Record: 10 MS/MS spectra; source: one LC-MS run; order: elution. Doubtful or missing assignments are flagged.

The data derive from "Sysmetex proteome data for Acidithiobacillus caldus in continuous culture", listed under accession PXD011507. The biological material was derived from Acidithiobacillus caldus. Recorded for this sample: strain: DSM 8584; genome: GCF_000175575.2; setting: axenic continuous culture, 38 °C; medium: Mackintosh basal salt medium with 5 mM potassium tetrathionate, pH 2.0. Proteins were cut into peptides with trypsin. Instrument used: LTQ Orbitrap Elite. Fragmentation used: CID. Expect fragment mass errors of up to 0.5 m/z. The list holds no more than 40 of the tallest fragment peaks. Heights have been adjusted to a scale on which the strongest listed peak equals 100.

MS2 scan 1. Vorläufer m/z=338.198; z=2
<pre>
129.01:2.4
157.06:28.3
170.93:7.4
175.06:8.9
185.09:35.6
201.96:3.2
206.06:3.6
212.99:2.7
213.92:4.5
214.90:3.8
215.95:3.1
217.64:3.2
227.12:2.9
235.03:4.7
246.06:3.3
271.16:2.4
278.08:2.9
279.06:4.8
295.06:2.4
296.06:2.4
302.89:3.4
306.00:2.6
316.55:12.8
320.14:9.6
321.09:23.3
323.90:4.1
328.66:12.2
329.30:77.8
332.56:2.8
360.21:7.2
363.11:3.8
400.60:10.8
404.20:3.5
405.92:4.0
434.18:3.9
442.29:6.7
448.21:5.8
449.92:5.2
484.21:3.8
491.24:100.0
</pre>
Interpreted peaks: no assignments
Proposed peptide: unknown

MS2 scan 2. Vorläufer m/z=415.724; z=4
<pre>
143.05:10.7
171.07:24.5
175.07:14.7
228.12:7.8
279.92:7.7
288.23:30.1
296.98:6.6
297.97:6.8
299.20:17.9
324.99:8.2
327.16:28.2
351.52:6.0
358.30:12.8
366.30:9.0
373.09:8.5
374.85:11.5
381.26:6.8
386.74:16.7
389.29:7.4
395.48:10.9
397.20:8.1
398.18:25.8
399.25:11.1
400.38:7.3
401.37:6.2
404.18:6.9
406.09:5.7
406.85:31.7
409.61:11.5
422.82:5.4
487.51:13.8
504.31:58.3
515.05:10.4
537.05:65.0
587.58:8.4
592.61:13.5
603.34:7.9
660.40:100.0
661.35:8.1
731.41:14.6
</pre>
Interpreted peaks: no assignments
Proposed peptide: no confident match

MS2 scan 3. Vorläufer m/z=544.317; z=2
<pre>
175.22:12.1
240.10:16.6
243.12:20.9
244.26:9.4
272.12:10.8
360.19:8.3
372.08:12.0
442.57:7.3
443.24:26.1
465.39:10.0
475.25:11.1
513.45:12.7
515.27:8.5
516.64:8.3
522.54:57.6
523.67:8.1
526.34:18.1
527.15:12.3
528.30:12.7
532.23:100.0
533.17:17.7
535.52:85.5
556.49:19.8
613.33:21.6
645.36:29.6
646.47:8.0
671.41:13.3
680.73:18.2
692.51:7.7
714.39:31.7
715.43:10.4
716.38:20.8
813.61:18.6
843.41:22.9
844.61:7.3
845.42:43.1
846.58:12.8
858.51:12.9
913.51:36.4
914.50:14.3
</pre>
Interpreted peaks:
* 175.22 = y1 +R
* 532.23 = y4 +FPI
* 645.36 = y5 +L
* 716.38 = y6 +A
* 845.42 = y7 +E
* 243.12 = b2 +IE
* 372.08 = b3 +E
* 443.24 = b4 +A
* 913.51 = b8
* 515.27 = y4-NH3
* 528.30 = a5
* 535.52 = parent-H2O^2+
* 533.17 = y4 M+1
* 646.47 = y5 M+1
* 846.58 = y7 M+1
* 914.50 = b8 M+1
Proposed peptide: IEEALFPIR
Estimated probability: 60%

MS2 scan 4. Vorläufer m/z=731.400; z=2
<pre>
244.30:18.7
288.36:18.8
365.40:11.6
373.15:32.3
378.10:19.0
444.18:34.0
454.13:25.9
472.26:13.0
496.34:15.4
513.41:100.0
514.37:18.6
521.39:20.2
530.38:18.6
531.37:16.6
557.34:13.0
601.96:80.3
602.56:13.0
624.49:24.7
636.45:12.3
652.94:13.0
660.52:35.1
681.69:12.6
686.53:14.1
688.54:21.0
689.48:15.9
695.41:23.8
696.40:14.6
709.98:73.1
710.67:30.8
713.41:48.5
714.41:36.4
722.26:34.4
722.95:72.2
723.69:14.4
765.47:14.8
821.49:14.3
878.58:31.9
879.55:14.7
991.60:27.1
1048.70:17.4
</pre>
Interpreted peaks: no assignments
Proposed peptide: none found

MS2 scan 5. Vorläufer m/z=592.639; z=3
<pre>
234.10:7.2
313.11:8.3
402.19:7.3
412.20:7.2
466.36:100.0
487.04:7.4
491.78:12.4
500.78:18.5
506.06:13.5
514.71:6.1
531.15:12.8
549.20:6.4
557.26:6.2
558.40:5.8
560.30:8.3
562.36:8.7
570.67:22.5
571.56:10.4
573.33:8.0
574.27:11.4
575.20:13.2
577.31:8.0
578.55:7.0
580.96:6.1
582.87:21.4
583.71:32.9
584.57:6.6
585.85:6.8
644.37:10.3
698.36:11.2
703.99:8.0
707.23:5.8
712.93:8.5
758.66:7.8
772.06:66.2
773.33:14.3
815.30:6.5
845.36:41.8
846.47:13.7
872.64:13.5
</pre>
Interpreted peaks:
* 234.10 = y2 +SK
* 466.36 = y8^2+
* 758.66 = y13^2+
* 506.06 = y13^3+
* 574.27 = b5
* 845.36 = b7 +RD
* 707.23 = b12^2+
* 772.06 = b13^2+ +E
* 815.30 = b14^2+ +S
* 644.37 = y6-H2O
* 577.31 = b10-H2O^2+
* 698.36 = b12-H2O^2+
* 846.47 = b7 M+1
Proposed peptide: MEAEIRDLRGELESK
Estimated probability: 65%

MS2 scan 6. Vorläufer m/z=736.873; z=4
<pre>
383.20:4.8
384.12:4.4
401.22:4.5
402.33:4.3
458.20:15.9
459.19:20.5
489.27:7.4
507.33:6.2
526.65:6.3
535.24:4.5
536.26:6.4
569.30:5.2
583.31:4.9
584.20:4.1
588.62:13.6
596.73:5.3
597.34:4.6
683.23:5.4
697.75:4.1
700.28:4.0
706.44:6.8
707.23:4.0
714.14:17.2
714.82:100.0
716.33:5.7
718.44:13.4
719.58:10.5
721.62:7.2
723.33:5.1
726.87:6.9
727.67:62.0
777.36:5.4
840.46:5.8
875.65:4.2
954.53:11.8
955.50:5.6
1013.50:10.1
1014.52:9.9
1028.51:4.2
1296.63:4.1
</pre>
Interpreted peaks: no assignments
Proposed peptide: no confident match

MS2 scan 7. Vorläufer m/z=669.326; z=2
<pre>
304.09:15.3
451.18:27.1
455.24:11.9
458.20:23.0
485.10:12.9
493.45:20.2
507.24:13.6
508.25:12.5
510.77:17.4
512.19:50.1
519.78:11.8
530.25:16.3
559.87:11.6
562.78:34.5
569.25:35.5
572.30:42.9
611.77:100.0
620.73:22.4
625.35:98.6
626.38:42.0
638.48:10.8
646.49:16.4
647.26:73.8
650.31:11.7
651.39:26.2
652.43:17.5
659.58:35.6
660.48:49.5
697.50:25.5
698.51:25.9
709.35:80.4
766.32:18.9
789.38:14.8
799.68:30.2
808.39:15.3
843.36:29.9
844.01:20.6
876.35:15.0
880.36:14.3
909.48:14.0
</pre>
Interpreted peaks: no assignments
Proposed peptide: no peptide assigned

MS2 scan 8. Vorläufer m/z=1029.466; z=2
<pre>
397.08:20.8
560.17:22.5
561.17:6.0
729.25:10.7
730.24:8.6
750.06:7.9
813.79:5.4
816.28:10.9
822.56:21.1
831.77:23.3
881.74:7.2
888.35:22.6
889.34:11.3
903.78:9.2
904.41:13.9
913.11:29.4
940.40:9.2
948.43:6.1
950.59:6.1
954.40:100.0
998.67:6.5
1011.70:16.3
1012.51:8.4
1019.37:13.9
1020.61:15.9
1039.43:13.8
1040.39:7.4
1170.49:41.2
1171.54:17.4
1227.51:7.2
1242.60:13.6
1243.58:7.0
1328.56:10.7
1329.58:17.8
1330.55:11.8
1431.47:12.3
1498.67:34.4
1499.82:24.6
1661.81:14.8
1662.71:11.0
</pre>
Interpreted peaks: no assignments
Proposed peptide: unassigned

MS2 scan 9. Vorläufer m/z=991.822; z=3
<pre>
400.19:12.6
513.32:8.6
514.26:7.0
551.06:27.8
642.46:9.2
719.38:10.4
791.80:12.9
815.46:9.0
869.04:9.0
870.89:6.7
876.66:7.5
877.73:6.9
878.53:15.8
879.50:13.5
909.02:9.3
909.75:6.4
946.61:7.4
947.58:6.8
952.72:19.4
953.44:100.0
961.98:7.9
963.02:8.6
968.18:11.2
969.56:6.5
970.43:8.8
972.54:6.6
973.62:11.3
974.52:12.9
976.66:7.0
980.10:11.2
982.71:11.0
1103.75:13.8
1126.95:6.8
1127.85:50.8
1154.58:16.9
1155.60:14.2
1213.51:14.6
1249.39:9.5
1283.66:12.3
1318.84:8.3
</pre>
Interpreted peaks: no assignments
Proposed peptide: unassigned

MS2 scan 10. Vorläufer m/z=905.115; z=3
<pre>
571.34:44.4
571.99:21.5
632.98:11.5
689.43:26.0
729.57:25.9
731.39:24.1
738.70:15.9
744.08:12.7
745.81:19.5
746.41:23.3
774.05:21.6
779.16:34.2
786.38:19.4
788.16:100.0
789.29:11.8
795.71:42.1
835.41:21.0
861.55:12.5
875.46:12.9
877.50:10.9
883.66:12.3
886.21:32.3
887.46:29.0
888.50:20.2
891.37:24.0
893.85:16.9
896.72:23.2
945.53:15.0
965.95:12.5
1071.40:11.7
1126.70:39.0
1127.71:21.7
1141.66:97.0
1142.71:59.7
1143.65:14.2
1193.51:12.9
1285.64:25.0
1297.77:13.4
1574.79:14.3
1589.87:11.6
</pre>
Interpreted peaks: no assignments
Proposed peptide: unassigned